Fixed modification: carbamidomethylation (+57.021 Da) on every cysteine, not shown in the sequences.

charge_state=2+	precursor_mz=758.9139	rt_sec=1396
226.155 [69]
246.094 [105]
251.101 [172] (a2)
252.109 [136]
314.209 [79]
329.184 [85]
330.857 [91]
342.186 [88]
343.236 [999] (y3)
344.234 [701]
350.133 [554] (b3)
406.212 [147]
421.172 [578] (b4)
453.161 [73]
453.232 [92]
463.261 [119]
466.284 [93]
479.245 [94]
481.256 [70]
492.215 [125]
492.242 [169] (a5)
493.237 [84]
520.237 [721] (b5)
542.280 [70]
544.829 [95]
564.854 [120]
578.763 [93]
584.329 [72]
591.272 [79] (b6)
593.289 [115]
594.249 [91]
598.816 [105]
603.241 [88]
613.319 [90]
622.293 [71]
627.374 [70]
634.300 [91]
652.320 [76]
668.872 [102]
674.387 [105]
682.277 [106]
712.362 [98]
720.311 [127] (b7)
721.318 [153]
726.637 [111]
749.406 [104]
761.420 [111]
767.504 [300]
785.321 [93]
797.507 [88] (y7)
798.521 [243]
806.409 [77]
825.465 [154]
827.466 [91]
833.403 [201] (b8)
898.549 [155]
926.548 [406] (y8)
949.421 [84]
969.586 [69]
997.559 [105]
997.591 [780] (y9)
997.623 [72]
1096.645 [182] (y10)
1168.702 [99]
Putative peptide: DYAAVAELDIIPVK [0.99]
Precursor mass error: -3.4 ppm
Matched intensity: 46%
Measured neutral mass: 1515.813 Da

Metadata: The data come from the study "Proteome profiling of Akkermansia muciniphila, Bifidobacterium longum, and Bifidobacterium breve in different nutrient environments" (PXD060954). Species: Akkermansia muciniphila ATCC BAA-835. Experimental condition: strain: ATCC BAA-835; treatment: monoculture; medium: BHI base medium; material: cell pellet; time: 24 h. Protein digestion was performed with trypsin. Tandem mass spectra were obtained on timsTOF Pro.